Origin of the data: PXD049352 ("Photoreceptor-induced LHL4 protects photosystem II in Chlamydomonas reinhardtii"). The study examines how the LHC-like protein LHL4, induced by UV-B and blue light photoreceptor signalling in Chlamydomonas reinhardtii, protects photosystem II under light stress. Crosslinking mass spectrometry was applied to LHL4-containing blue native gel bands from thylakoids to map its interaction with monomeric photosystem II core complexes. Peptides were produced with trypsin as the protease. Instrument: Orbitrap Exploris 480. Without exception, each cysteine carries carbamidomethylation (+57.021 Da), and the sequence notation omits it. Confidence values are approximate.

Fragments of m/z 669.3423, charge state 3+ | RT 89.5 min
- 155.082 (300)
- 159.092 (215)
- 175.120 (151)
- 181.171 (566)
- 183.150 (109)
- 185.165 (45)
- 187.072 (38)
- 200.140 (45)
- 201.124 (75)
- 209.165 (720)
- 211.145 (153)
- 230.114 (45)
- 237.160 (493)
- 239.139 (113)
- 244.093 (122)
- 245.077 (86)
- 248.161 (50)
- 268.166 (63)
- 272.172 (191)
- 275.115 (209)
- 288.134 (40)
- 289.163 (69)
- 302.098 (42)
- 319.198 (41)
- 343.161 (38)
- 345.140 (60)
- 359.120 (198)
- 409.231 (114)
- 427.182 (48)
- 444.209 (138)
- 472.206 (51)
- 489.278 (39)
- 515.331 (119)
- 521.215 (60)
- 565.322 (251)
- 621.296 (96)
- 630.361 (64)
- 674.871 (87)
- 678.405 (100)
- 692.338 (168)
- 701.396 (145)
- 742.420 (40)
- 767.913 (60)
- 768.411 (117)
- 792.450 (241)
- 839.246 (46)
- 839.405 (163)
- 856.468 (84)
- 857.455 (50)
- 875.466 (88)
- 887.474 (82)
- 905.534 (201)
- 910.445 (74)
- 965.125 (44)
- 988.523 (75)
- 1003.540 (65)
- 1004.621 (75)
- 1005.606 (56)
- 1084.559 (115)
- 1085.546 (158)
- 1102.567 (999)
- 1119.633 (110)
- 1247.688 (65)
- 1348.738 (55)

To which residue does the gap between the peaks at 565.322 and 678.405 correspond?
The interval measures 113.083 and matches leucine or isoleucine (L/I), residue mass 113.084.

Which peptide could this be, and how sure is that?
GGEDIWTQDVLNLGVHPR - 99%

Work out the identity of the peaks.
- 175.12: y1
- 272.17: y2
- 409.23: y3
- 565.32: y5
- 678.41: y6
- 792.45: y7
- 905.53: y8
- 1119.63: y10
- 1247.69: y11
- 1348.74: y12
- 674.87: y12++
- 767.91: y13++
- 244.09: b3
- 359.12: b4
- 472.21: b5
- 444.21: a5
- 302.10: GED internal
- 343.16: QDV internal
- 345.14: TQD internal
- 159.09: immonium W

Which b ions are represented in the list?
b3, b4 and b5.

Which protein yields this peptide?
Uncharacterized protein (CHLRE_04g221550v5, A0A2K3DUD0), residues 224 to 241.

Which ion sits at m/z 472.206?
The m/z 472.206 peak is b5, meaning the first 5 residues (GGEDI), charge 1+.